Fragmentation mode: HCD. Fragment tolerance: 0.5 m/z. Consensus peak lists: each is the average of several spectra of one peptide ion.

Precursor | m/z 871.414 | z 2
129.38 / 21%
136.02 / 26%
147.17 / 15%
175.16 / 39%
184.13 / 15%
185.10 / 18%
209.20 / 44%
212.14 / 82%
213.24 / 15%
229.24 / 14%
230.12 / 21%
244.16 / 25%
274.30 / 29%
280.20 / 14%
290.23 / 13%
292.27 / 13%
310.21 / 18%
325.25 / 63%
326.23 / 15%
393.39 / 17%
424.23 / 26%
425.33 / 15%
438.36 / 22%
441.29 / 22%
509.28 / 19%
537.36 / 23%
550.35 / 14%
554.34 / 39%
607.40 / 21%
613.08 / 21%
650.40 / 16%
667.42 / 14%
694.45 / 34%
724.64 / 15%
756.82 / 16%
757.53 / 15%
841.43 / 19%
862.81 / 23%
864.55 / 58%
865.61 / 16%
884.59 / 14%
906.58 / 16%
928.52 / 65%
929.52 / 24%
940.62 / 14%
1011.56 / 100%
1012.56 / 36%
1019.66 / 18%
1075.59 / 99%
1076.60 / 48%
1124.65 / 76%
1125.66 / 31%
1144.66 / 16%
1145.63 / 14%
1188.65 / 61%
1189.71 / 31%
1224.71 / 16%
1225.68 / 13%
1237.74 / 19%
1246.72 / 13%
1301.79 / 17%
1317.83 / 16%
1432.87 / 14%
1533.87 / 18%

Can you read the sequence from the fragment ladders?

The precursor at m/z 871.414, charge 2+, has a neutral mass of 1740.813 Da.

For the y series, read from the C-terminus and start from water plus a proton (19.018):
y1 175.16: +156.14 = R
y2 274.30: +99.14 = V
y4 550.35: +276.05 = a gap consistent with E + F, or E + M(+15.99), or L/I + Y
y5 607.40: +57.05 = G
y6 694.45: +87.05 = S
y7 841.43: +146.98 = tentatively F, or M(+15.99)
y8 928.52: +87.09 = S
y9 1075.59: +147.07 = F
y10 1188.65: +113.06 = L/I
y11 1301.79: +113.14 = L/I
Difference between MH+ and the last y ion: 440.03 = a gap (residues unknown)

b series, read from the N-terminus, starting from a proton (1.007):
b2 230.12: +229.11 = a gap consistent with D + N, or K/Q + T
b4 441.29: +211.17 = a gap consistent with N + P
b5 554.34: +113.05 = L/I
b6 667.42: +113.08 = L/I

From these steps alone: <229.11><211.17>LLFS<146.98>SG<276.05>VR. Read L as L or I.

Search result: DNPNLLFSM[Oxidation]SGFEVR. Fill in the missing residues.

229.11 Da is DN, whose residues add up to 229.070.
211.17 Da is PN, whose residues add up to 211.096.
146.98 Da is M[Oxidation], whose residues add up to 147.035.
276.05 Da is FE, whose residues add up to 276.111.
Peptide mass: 1740.814 Da (calculated).

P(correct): 99%
Peak annotations:
175.16 y1 +R
274.30 y2 +V
550.35 y4 +FE
607.40 y5 +G
694.45 y6 +S
841.43 y7 +M[Oxidation]
928.52 y8 +S
1075.59 y9 +F
1188.65 y10 +L
1301.79 y11 +L
230.12 b2 +DN
441.29 b4 +PN
554.34 b5 +L
667.42 b6 +L
212.14 b2-18
310.21 b3-17
424.23 b4-17
537.36 b5-17
650.40 b6-17
884.59 b8-17
862.81 precursor-18^2
929.52 y8 13C
1076.60 y9 13C
1189.71 y10 13C